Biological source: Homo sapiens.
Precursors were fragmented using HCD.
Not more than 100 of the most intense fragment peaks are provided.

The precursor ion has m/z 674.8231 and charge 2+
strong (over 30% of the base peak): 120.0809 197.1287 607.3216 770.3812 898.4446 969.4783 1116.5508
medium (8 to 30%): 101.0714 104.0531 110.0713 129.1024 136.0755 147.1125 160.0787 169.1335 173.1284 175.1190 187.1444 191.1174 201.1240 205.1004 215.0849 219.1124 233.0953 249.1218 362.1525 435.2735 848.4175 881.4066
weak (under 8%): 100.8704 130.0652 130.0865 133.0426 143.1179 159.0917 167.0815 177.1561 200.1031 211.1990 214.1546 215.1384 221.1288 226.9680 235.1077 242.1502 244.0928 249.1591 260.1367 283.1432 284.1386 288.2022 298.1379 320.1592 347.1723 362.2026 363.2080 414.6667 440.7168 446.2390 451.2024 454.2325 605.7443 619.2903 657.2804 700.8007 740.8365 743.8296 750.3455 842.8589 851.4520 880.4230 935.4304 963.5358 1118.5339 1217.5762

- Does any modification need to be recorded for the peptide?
  Negative.

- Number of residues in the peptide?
  11 residues long.

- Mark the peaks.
  120.0809	immonium F
770.3812	y6
607.3216	y5
969.4783	y8
898.4446	y7
1116.5508	y9
362.1525	b3-H2O
136.0755	immonium Y
175.1190	y1
205.1004	a2
215.0849	b2-H2O
233.0953	b2
435.2735	y3
104.0531	immonium M
101.0714	immonium Q
219.1124	int. FA
191.1174	int. FA-CO
881.4066	y7-NH3
249.1218	int. TF
221.1288	int. TF-CO
880.4230	y7-H2O
347.1723	int. FAQ
451.2024	b4
440.7168	y7-H2O++
1217.5762	y10
320.1592	int. TFA
200.1031	int. AQ
288.2022	y2

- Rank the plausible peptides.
  MTFAQYGDFLR 0.99

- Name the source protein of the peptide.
  Unconventional myosin-IXb (MYO9B, Q13459), residues 1783 to 1793.

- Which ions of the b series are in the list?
  b2 and b4.

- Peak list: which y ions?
  y1, y2, y3, y5, y6, y7, y8, y9 and y10.